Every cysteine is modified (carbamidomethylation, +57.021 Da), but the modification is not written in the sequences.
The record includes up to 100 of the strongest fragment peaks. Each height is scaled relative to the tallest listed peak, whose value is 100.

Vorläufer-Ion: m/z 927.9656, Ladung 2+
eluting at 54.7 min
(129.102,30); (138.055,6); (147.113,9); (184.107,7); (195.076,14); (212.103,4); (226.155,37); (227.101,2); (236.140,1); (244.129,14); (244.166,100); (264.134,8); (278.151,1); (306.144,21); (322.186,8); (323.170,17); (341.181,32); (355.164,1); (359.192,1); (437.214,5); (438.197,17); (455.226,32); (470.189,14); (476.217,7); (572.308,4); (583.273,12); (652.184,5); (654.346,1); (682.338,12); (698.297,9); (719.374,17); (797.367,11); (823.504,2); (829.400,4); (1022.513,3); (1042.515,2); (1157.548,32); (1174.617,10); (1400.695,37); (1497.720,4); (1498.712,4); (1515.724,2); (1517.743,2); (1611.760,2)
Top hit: NPKDPEGGEIVFGGVDPK (99%)
Chemical formula: C82H127N21O28
Calculated mass: 1853.9159 Da
Precursor error: +0.4 ppm
Cleavages seen: 9 of 17
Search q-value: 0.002
Observed mass: 1853.917 Da
Fragment matches:
mz,ion
129.10,y1-H2O
147.11,y1
184.11,a2
195.08,b2-NH3
212.10,b2
226.16,y2-H2O
227.10,int(PE)
244.13,int(KD)
244.17,y2
322.19,b3-H2O
323.17,b3-NH3
341.18,y3-H2O
359.19,y3
437.21,b4-H2O
438.20,b4-NH3
455.23,b4
470.19,int(PEGGE)
572.31,y6
583.27,int(PEGGEI)
719.37,y7
797.37,b16-H2O 2+
1174.62,y12
1400.70,y14
1497.72,y15-H2O
1498.71,y15-NH3
1515.72,y15
1611.76,b16

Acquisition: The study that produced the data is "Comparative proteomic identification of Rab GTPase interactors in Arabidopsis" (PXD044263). Species of origin: Arabidopsis thaliana. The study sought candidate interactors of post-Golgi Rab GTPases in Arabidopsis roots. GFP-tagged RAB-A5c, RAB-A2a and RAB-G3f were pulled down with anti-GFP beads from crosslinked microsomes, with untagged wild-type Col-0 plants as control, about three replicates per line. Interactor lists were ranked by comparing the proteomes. Sample conditions: strain: Col-0; material: roots; treatment: naphthyl acetic acid; dose: 5 µM; time: 3 days after treatment (17 days growth); medium: 0.3x Murashige and Skoog, 1% sucrose, liquid; extract: anti-GFP co-immunoprecipitation of crosslinked microsomes. Proteolysis was carried out with trypsin. MS/MS acquired on Q Exactive.